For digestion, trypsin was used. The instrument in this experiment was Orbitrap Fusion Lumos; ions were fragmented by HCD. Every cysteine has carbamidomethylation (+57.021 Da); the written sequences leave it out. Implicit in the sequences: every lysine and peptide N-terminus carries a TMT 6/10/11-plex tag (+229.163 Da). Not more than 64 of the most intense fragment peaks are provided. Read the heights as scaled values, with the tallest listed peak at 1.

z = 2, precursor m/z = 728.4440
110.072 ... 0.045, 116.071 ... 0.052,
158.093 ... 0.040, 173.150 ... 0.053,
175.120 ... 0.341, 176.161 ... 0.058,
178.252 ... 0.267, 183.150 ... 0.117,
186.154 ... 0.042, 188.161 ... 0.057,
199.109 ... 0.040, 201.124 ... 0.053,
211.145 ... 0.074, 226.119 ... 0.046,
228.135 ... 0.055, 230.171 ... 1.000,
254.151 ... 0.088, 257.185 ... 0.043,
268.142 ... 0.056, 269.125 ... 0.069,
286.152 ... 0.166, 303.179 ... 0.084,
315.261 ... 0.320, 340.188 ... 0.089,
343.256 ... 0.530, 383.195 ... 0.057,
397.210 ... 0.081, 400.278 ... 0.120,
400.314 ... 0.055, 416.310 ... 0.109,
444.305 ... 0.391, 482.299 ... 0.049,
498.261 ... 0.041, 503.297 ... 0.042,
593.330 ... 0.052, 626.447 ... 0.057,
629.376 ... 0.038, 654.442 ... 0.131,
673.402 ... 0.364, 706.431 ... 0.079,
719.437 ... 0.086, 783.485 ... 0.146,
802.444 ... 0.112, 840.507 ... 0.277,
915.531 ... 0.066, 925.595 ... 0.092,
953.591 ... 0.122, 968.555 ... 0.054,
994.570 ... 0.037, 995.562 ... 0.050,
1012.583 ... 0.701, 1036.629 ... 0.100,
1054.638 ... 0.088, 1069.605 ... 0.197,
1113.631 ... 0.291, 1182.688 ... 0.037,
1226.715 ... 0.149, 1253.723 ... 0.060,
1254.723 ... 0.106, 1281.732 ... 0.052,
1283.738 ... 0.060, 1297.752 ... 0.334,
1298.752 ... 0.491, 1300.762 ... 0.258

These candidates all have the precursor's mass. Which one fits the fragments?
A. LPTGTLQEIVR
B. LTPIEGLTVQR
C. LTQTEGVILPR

Pick B, LTPIEGLTVQR. Matched b and y ions stand at 6 for A, 15 for B and 9 for C.

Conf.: very strong
What each peak is:
y1-NH3	158.093
y1	175.120
internal-PI-CO	183.150
internal-TP	199.109
internal-TV	201.124
internal-PI	211.145
internal-VQ	228.135
intact tag	230.171
y2-NH3	286.152
y2	303.179
a1	315.261
internal-PIE	340.188
b1	343.256
internal-PIEG	397.210
a2	416.310
b2	444.305
y4	503.297
a4	626.447
b4	654.442
y6	673.402
precursor-H2O 2+	719.437
b5	783.485
y7	802.444
b6	840.507
y8	915.531
a7	925.595
b7	953.591
y9-H2O	994.570
y9-NH3	995.562
y9	1012.583
b8-H2O	1036.629
b8	1054.638
y10	1113.631